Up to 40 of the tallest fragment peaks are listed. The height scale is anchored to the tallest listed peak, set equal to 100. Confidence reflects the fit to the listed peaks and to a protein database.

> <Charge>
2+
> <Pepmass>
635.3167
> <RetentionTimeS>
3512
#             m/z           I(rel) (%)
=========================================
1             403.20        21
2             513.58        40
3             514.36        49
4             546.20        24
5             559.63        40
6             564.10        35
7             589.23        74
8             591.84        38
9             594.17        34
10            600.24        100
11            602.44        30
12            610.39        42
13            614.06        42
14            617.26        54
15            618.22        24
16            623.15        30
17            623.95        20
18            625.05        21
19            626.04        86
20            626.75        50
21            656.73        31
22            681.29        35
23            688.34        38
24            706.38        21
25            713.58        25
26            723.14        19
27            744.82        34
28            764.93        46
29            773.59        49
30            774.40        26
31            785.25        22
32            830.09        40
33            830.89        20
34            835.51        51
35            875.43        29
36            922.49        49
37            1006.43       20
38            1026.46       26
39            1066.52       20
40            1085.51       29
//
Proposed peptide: SPYSFVWAGAGK
Conf.: 99%
Formula: C61H84N14O16; Calculated monoisotopic mass: 1268.6190 Da; Share of listed intensity explained: 30%; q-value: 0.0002; Measured neutral mass: 1268.619 Da; Order not fixed by the main ion series: A8-A10, G11-K12
Interpreted peaks:
403.20  y5
589.23  y6
591.84  y11²⁺
626.04  parent-H2O²⁺
681.29  b6
688.34  y7
835.51  y8
922.49  y9
1066.52  b10
1085.51  y10

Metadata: Protein cleavage by trypsin. Fragmentation was carried out by CID. Fragment masses are of low resolution, good to about 0.5 m/z.